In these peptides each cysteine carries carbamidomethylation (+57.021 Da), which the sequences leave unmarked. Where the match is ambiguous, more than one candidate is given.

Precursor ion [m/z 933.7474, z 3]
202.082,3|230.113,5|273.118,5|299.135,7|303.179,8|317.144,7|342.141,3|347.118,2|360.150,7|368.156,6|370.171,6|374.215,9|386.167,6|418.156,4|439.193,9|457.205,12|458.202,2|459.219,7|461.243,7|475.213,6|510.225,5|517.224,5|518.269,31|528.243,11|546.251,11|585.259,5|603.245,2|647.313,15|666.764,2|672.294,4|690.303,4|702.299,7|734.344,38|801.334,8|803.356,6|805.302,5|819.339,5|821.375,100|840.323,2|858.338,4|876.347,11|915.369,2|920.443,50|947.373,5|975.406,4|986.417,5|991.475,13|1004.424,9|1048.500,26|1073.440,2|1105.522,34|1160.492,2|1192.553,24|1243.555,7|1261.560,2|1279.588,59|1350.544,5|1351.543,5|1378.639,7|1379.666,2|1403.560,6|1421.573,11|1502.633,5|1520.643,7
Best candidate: SAASSAAGSEGGASSGDAVSSGGAVSSEGSAGAR [99%]
Chemical formula: C106H175N37O52; Calculated monoisotopic mass: 2798.2187 Da; Precursor mass error: +0.6 ppm; Bonds covered: 22 of 33; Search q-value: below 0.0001; Measured neutral mass: 2798.220 Da
Ions assigned: y3 303.179, y4 374.215, y5 461.243, y6 518.269, y7 647.313, y8 734.344, y9 821.375, y10 920.443, y11 991.475, y12 1048.500, y13 1105.522, y14 1192.553, y15 1279.588, y16 1378.639, b3 230.113, b4 317.144, b6 475.213, b7 546.251, b9 690.303, b10 819.339, b13 1004.424, b17 1350.544, b18 1421.573, b19 1520.643, y9-H2O 803.356, y15-H2O 1261.560, b4-H2O 299.135, b5-H2O 386.167, b6-H2O 457.205, b7-H2O 528.243, b8-H2O 585.259, b9-H2O 672.294, b10-H2O 801.334, b12-H2O 915.369, b13-H2O 986.417, b14-H2O 1073.440, b15-H2O 1160.492, b18-H2O 1403.560, b19-H2O 1502.633, internal SGG 202.082, internal GGAS 273.118, internal SSGD 347.118, b17 iso1 1351.543

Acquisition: The sample derives from Frankia alni ACN14a. Conditions of this sample: strain: ACN14a. Enzyme: trypsin. Instrument | Q Exactive.